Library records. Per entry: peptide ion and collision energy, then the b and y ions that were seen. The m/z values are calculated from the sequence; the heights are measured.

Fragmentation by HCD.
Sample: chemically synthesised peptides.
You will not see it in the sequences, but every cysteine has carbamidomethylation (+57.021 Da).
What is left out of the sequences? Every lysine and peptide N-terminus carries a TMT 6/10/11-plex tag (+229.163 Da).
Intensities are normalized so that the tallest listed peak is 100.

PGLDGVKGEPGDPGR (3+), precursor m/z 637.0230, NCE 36
175.119	12	y1
329.193	100	y3
384.244	1	b2
497.328	2	b3
563.355	3	b7++
591.866	2	b8++
598.294	4	y6
612.355	12	b4
649.357	5	y11++
656.387	12	b9++
669.377	1	b5
733.424	1	b11++
768.445	2	b6
790.938	65	b12++
867.975	2	b14++

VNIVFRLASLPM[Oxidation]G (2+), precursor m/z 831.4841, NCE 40
223.075	26	y2
320.127	68	y3
329.239	70	b1
443.282	65	b2
479.805	40	b6++
536.347	9	b7++
556.366	74	b3
571.866	20	b8++
615.382	60	b9++
655.434	100	b4
671.924	31	b10++
720.450	22	b11++
802.502	27	b5
958.604	7	b6
1229.757	15	b9
1342.841	11	b10

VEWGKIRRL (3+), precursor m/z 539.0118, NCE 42
132.102	6	y1
288.203	44	y2
329.239	47	b1
444.304	6	y3
458.281	81	b2
529.824	81	b5++
579.377	41	y7++
586.366	38	b6++
643.898	100	y8++
664.416	91	b7++
701.382	9	b4

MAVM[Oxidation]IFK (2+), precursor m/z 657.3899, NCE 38
361.211	85	b1
376.276	56	y1
432.248	100	b2
523.344	67	y2
531.316	78	b3
636.428	33	y3
678.352	16	b4
783.464	7	y4
791.436	6	b5
882.532	4	y5
938.504	4	b6
953.569	4	y6

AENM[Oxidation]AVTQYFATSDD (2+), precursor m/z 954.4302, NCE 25
249.072	19	y2
336.104	22	y3
430.250	6	b2
437.151	34	y4
508.189	25	y5
655.257	22	y6
691.328	6	b4
762.365	22	b5
818.320	9	y7
861.434	100	b6
962.481	28	b7
1090.540	41	b8
1253.603	38	b9
1400.672	22	b10
1471.709	19	b11

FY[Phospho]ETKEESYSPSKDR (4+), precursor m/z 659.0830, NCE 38
175.119	100	y1
290.146	5	y2
377.239	10	b1
416.248	28	y5++
459.764	10	y6++
541.296	6	y7++
584.812	32	y8++
595.325	13	y11+++
604.312	17	b5++
629.007	24	y12+++
649.333	17	y9++
668.833	26	b6++
672.021	3	y13+++
713.854	13	y10++
733.354	22	b7++
749.311	12	b3
753.031	7	y14+++
776.870	10	b8++
820.404	93	b14+++
831.489	12	y5
901.918	7	b10++
918.521	6	y6

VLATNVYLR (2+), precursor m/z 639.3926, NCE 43
175.119	100	y1
288.203	10	y2
329.239	48	b1
442.323	29	b2
451.266	8	y3
513.360	30	b3
550.335	5	y4
614.407	19	b4
664.378	4	y5
728.450	55	b5
765.425	7	y6
827.519	19	b6
836.462	11	y7
949.547	20	y8
990.582	3	b7